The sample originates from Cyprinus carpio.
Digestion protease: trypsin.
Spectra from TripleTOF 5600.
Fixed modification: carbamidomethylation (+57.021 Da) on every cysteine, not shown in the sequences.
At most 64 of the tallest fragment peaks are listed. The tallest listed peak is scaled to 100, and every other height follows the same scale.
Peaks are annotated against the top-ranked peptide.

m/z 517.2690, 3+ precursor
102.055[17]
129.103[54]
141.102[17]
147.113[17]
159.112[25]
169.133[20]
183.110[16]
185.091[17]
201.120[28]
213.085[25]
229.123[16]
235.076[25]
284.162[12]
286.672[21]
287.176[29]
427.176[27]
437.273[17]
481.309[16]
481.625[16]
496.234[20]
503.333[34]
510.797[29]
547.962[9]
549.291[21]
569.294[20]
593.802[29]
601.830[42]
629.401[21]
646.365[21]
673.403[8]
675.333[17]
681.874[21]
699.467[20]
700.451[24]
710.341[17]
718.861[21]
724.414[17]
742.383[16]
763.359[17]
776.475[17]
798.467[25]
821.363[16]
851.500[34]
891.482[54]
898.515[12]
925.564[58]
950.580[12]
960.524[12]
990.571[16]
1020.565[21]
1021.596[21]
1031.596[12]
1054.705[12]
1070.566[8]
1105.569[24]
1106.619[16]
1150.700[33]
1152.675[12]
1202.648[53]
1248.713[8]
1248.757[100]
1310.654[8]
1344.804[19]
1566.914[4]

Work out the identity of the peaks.
ion	m/z
y1-H2O	129.103
y8	891.482
y11	1202.648
y11++	601.830
b2	201.120
y10	1105.569
y6	629.401
y13++	718.861
y1	147.113
y12++	675.333
y13-NH3++	710.341
y7	776.475
y9	990.571
b2-H2O	183.110
y3-NH3	284.162

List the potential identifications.
ISM[Oxidation]PDVDFSLKGPK (confidence 0.99)

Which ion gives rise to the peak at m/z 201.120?
The ion at m/z 201.120 is b2, corresponding to the first 2 residues (IS), charge 1+.